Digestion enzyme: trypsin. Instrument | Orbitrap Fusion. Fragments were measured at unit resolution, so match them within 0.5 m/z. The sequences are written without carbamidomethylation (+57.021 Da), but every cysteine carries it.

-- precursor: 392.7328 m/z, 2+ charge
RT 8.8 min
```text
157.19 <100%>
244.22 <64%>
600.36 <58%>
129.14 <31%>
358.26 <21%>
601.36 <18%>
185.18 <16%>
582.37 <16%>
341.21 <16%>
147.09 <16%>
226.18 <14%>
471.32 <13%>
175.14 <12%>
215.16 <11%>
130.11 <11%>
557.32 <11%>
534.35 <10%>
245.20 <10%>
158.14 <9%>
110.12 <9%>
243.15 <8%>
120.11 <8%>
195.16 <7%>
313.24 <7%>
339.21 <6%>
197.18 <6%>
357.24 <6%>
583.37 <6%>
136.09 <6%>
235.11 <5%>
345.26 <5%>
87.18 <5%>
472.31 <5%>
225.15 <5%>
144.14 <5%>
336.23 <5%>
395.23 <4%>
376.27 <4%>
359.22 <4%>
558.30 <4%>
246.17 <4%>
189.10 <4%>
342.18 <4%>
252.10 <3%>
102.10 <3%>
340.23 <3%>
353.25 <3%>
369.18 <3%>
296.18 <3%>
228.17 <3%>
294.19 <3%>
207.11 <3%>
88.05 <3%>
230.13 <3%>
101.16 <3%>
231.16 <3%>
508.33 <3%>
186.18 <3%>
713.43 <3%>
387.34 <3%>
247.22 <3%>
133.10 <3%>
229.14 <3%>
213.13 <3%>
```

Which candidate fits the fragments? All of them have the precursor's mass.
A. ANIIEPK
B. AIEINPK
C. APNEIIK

It's B: AIEINPK.

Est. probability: 0.99
What each peak is: 129.14 (y1-H2O); 147.09 (y1); 157.19 (a2); 185.18 (b2); 226.18 (y2-H2O); 244.22 (y2); 296.18 (b3-H2O); 341.21 (y3-NH3); 358.26 (y3); 359.22 (y3 13C); 471.32 (y4); 472.31 (y4 13C); 582.37 (y5-H2O); 600.36 (y5); 601.36 (y5 13C); 713.43 (y6)